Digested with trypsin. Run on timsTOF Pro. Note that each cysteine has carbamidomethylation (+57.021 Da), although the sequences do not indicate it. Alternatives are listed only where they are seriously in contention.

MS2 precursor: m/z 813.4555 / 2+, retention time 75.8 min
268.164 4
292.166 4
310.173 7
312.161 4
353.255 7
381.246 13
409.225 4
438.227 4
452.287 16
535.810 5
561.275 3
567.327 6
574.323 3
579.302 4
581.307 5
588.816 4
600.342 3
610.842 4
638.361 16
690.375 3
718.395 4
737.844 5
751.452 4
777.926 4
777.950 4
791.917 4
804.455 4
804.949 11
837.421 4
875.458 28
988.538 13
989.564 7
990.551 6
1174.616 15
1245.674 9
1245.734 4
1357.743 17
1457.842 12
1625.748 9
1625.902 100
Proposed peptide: APVLAWIHTVEVYK, probability 99%
Modified residues: none | Monoisotopic mass: 1624.8977 Da | Precursor error: -0.8 ppm | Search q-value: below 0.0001 | Neutral mass: 1624.896 Da | Residues whose order the peaks leave open: H8-T9, V10-V12, Y13-K14
Fragment annotation: 310.17: y2; 875.46: y7; 438.23: y7(2+); 988.54: y8; 1174.62: y9; 1245.67: y10; 1457.84: y12; 777.93: y13(2+); 268.16: b3; 381.25: b4; 452.29: b5; 638.36: b6; 751.45: b7; 989.56: b9; 292.17: y2-H2O; 579.30: y9-NH3(2+); 535.81: b10-H2O(2+); 600.34: b11-H2O(2+); 353.26: a4; 804.46: prec-H2O(2+); 804.95: prec-NH3(2+); 1625.90: prec; 567.33: internal-PVLAW